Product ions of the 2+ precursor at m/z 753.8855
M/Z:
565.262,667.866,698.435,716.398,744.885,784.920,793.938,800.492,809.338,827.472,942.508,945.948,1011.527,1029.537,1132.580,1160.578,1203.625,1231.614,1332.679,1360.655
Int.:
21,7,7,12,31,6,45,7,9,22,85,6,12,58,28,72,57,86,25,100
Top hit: AIMRLLEDSMAEK
Certainty: almost certain
Modified residues: none
Molecular formula: C63H111N17O21S2
Bonds covered: 7 of 12
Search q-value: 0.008
Measured neutral mass: 1505.756 Da
Residues whose order the peaks leave open: A1-L6
Peak assignments:
  565.262 y5+
  698.435 b6+
  744.885 parent-H2O++
  809.338 y7+
  827.472 b7+
  942.508 b8+
  1011.527 b9-H2O+
  1029.537 b9+
  1132.580 a10+
  1160.578 b10+
  1203.625 a11+
  1231.614 b11+
  1360.655 b12+

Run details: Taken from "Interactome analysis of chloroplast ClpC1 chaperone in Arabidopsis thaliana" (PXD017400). The analysed material came from Arabidopsis thaliana. Sample conditions: material: rosette leaf, StrepTactin affinity eluate. Digestion of the proteins employed trypsin. These spectra were measured on Q Exactive.